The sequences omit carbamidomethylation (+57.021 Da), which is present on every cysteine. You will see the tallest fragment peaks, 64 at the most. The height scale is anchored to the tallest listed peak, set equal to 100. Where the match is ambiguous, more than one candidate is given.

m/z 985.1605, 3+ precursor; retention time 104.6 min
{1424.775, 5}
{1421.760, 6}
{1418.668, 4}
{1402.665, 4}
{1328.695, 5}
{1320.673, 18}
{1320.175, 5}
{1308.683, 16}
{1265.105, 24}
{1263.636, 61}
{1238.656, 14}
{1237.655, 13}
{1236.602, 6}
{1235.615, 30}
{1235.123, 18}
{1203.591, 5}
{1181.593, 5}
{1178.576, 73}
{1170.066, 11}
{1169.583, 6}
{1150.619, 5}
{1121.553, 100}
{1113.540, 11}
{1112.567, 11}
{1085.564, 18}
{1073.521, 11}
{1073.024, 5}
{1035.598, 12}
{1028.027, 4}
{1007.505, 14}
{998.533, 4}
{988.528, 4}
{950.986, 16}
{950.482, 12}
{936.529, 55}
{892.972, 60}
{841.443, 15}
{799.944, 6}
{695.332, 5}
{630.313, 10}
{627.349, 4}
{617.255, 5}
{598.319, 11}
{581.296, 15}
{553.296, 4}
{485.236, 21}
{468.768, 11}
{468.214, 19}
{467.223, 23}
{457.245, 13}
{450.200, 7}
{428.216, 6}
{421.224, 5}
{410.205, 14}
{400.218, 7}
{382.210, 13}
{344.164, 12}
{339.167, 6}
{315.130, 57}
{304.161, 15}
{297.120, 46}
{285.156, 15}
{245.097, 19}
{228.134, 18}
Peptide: EANLGINPMNDGEMIRLPFPPLTEER - 0.99
Modified residues: none; Monoisotopic mass: 2952.4474 Da; Mass error: +4.2 ppm; Matched intensity: 72%; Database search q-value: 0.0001; Protein: Ribosome-recycling factor (frr, Q1D1I2); Residues: 84-109; Protein's organism: Myxococcus xanthus; Observed mass: 2952.460 Da; Residues whose order the peaks leave open: E1-N3, G12-E13, M14-L17, P18-F19, P20-E24, E25-R26
Peaks accounted for: 228.134 is int NL, 285.156 is int NLG, 297.120 is b3-H2O, 304.161 is y2, 315.130 is b3, 382.210 is int GINP, 400.218 is a4, 410.205 is b4-H2O, 421.224 is y7^2, 428.216 is b4, 467.223 is b5-H2O, 468.214 is b5-NH3, 485.236 is b5, 581.296 is b6-NH3, 598.319 is b6, 630.313 is y5-NH3, 695.332 is b7-NH3, 799.944 is y13^2, 841.443 is y7, 892.972 is y15^2, 950.482 is y16^2, 950.986 is y16^2+i, 1007.505 is y17^2, 1073.024 is y18^2, 1073.521 is y18^2+i, 1085.564 is y9, 1112.567 is y19-H2O^2, 1121.553 is y19^2, 1169.583 is y20-H2O^2, 1170.066 is y20-NH3^2, 1178.576 is y20^2, 1235.123 is y21^2, 1235.615 is y21^2+i, 1263.636 is y22^2, 1320.175 is y23^2

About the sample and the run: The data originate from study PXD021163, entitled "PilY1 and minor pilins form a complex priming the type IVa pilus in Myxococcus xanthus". The sample was prepared from Myxococcus xanthus DK 1622. The sample: strain: DK1622 derivative. Digestion protease: trypsin. MS/MS acquired on Q Exactive.